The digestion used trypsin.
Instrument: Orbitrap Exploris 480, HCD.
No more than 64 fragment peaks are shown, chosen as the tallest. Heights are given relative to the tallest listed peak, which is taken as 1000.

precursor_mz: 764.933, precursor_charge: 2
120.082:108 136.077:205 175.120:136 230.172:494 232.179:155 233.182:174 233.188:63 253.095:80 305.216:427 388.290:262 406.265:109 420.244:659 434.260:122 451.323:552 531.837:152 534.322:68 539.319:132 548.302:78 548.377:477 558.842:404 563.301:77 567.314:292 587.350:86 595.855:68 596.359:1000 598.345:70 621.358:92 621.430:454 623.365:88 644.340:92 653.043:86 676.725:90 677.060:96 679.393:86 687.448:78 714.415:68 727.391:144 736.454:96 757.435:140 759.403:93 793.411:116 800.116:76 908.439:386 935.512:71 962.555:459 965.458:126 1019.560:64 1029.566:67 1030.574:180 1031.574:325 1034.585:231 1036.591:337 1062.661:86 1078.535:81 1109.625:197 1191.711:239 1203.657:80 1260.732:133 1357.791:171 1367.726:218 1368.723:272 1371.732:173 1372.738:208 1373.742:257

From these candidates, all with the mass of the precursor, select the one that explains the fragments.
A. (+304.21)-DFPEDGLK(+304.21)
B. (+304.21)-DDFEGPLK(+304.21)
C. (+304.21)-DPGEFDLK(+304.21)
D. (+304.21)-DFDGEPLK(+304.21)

A
Counting the matched b and y ions gives 11 for A, 5 for B, 5 for C and 7 for D.

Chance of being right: 99%
Labelled peaks: imm. F = 120.082 | cleaved tag = 305.216 | b1 = 420.244 | y1 = 451.323 | a2 = 539.319 | b2 = 567.314 | y3 = 621.430 | y4 = 736.454 | b4 = 793.411 | b5 = 908.439 | y6 = 962.555 | b6 = 965.458 | b7 = 1078.535 | y7 = 1109.625